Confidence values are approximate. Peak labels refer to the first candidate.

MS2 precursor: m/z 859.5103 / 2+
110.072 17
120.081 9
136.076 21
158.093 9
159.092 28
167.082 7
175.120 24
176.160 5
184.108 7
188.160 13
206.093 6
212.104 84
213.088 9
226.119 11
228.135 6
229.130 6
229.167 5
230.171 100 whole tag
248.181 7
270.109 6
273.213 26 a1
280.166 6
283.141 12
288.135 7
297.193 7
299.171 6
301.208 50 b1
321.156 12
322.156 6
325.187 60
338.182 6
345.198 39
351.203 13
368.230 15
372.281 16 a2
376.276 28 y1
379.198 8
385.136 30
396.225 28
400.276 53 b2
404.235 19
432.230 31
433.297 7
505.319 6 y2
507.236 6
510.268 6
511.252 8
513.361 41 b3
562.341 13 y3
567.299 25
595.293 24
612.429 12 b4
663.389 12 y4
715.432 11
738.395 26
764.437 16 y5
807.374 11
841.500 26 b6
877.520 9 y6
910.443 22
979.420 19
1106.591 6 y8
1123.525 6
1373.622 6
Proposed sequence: (tmt)-AVLVNN(deam)ITTGEK(tmt)
Assignment confidence: likely, 75%
Other possibilities: (tmt)-AVLVN(deam)NITTGEK(tmt) - unlikely, 25%
Protein match: Golgi membrane protein 1 (Golm1, Q91XA2) | Protein's organism: Mus musculus | Neutral mass: 1717.006 Da

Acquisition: The analysed material came from Mus musculus. Recorded for this sample: strain: C57BL/6J; material: pancreatic islets.